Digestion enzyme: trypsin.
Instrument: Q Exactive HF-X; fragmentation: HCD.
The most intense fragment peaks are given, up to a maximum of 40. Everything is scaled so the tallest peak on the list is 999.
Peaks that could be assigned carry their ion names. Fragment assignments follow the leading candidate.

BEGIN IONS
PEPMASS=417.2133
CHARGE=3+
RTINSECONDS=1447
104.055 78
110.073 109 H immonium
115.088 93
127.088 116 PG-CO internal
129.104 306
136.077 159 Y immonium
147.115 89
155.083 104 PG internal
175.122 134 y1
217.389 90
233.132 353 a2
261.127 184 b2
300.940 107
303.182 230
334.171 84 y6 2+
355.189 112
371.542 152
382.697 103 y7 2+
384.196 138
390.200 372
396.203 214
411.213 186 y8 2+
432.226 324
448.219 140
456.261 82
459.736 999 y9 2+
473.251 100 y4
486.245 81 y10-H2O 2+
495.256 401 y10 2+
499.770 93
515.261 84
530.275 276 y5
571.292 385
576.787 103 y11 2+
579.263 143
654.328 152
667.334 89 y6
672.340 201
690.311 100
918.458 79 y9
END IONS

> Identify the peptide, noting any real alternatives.
PYAPGPHGPNSR
Probability: 0.99

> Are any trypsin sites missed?
None.

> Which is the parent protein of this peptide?
Small ribosomal subunit protein uS4 (rpsD, A0AAW8R8L7, Carnobacterium divergens), residues 30 to 41; the same sequence is also encoded elsewhere (other genes: 1).

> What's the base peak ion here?
The peak at m/z 459.736 is the ion y9 2+, which here means the last 9 residues (PGPHGPNSR), charge 2+.